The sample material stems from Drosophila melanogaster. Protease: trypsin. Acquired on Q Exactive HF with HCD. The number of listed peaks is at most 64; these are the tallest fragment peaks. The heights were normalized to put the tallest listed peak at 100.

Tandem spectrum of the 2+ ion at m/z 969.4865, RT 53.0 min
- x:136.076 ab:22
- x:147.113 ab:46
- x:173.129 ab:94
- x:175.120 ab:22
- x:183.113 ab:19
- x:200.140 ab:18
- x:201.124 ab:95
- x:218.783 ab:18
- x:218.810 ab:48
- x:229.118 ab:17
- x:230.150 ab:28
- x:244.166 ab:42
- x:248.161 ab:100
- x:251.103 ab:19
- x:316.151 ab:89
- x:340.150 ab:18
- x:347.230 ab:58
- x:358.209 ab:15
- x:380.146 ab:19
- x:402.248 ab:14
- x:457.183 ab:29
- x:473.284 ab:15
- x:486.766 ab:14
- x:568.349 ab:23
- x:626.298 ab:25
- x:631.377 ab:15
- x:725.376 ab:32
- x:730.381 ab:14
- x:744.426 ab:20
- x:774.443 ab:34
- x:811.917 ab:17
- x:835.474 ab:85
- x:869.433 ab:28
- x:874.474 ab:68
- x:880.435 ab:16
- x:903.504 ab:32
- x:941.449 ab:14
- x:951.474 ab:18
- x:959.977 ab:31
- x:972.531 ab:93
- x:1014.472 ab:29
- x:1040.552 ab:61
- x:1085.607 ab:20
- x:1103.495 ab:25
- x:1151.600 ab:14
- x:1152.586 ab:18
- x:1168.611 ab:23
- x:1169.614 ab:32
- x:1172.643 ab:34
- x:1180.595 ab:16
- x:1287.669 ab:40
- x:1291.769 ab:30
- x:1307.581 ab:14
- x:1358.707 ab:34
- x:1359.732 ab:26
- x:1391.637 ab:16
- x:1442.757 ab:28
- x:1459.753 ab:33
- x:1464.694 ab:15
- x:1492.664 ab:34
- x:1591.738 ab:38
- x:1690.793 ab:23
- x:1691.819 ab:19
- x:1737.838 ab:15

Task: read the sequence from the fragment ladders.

The precursor, m/z 969.4865 with charge state 2+, has neutral mass 1936.958 Da.

y series, reading in from the C-terminus, initial value water plus a proton (19.018):
y1 147.113: +128.095 = K
y2 248.161: +101.048 = T
y3 347.230: +99.069 = V
y ion 631.377: +284.147 = a mass that would fit F + H, or Q + R
y ion 835.474: +204.097 = a mass that would fit F + G
y ion 972.531: +137.057 = H
y ion 1085.607: +113.076 = L/I
y ion 1172.643: +87.036 = S
y ion 1287.669: +115.026 = D
y ion 1358.707: +71.038 = A
y ion 1459.753: +101.046 = T
y ion 1737.838: +278.085 = a mass that would fit D + Y, or M + M(+15.99)
Delta mass, final y ion to intact peptide (MH+): 200.13 = a mass that would fit L/I + S, or T + V

b ladder from the N-terminus, baseline proton = 1.007:
b2 201.124: +200.117 = a mass that would fit L/I + S, or T + V
b3 316.151: +115.027 = D
b ion 1103.495: +787.344 = residues not identified by this step
b ion 1307.581: +204.086 = a mass that would fit F + G
b ion 1492.664: +185.083 = a mass that would fit A + N, or G + Q
b ion 1591.738: +99.074 = V
b ion 1690.793: +99.055 = V
The last b ion falls 229.16 short of MH+ minus water, which corresponds to a mass that would fit K + T

Given the precursor mass, the b ion at 316.151 and the y ion at 1459.753 break bonds that are 163.07 apart: Y

Sequence with mass gaps: <200.117>DYTADSLH<204.086><185.083>VVTK. Each L may be isoleucine.

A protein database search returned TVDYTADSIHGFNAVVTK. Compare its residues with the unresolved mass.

- TV: calculated 200.116, observed 200.117
- GF: calculated 204.090, observed 204.086
- NA: calculated 185.080, observed 185.083
The peptide's calculated mass is 1936.953 Da.

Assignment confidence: confident
Explained peaks: 136.076 imm(Y) | 147.113 y1 | 173.129 a2 | 183.113 b2-H2O | 201.124 b2 | 230.150 y2-H2O | 248.161 y2 | 316.151 b3 | 347.230 y3 | 380.146 internal DYT | 486.766 y9++ | 631.377 y6 | 730.381 y14++ | 811.917 y15++ | 835.474 y8 | 869.433 y16++ | 972.531 y9 | 1085.607 y10 | 1103.495 b10 | 1172.643 y11 | 1287.669 y12 | 1307.581 b12 | 1358.707 y13 | 1459.753 y14 | 1492.664 b14 | 1591.738 b15 | 1690.793 b16 | 1737.838 y16